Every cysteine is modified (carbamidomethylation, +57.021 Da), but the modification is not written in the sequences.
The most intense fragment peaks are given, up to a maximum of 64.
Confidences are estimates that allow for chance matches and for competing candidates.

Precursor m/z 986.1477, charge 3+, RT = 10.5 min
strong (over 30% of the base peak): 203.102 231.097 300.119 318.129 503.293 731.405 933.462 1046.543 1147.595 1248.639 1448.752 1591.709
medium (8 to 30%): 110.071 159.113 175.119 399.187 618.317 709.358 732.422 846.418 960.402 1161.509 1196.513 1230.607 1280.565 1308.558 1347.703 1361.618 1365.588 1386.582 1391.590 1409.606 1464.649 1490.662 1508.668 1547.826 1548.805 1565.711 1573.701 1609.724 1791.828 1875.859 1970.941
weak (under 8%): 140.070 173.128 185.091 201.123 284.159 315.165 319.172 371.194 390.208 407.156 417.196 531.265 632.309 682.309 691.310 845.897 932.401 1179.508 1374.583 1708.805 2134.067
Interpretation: TESVQYDHPNHTVTVTTISDLDLSGAR (0.99)
Mods: none
Precursor error: +0.1 ppm
Explained intensity: 77%
Neutral mass: 2955.421 Da
Identified fragments: imm. H 110.07; TV-28 internal 173.13; y1 175.12; TV internal 201.12; a2 203.10; b2 231.10; b3-18 300.12; SVQ internal 315.17; b3 318.13; y4 390.21; b4-18 399.19; QYD internal 407.16; b4 417.20; y5 503.29; y6 618.32; y7 731.41; b15-18^2 845.90; y9 933.46; b8 960.40; y10 1046.54; y11 1147.60; y12 1248.64; a11 1280.57; b11 1308.56; y13 1347.70; b12-18 1391.59; b12 1409.61; y14 1448.75; b13-18 1490.66; b13 1508.67; y15 1547.83; b14-18 1591.71; b14 1609.72; b15 1708.81; b16-18 1791.83; y20 2134.07

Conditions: enzyme=trypsin. Which instrument? Orbitrap Fusion Lumos.